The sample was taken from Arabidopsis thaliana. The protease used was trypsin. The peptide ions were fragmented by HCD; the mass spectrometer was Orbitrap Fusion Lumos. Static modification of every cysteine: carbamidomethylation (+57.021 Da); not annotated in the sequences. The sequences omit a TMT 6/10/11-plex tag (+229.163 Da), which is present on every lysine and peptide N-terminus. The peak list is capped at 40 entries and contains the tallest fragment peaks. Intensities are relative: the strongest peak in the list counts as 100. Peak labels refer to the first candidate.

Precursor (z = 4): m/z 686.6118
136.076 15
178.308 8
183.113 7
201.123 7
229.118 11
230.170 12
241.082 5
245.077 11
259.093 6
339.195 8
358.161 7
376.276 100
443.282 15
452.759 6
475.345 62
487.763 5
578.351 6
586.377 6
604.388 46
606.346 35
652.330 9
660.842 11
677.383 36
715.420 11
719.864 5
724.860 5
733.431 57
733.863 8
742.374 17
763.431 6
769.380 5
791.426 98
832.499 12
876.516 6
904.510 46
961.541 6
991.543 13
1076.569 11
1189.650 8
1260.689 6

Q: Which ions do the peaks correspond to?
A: y1 at 376.28 | y2 at 475.35 | y3 at 604.39 | y4 at 733.43 | y5 at 832.50 | y6 at 961.54 | y7 at 1076.57 | y8 at 1189.65 | y9 at 1260.69 | b2 at 443.28 | b3 at 606.35 | b4 at 677.38 | b5 at 791.43 | b6 at 904.51 | b7 at 991.54 | y3-18 at 586.38 | y4-18 at 715.42 | a3 at 578.35 | a5 at 763.43 | a6 at 876.52 | IS-18 internal at 183.11 | IS internal at 201.12 | LD internal at 229.12 | EE-18 internal at 241.08 | DE internal at 245.08 | EE internal at 259.09 | LDE internal at 358.16 | imm. Y at 136.08 | intact tag at 230.17

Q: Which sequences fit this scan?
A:
* VNYANISTNNYALDEVEEVK | almost certain, 99%

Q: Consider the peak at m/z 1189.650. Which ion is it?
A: At m/z 1189.650 the ion is y8, which denotes the last 8 residues (LDEVEEVK), charge 1+.

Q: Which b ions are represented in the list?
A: b2, b3, b4, b5, b6 and b7.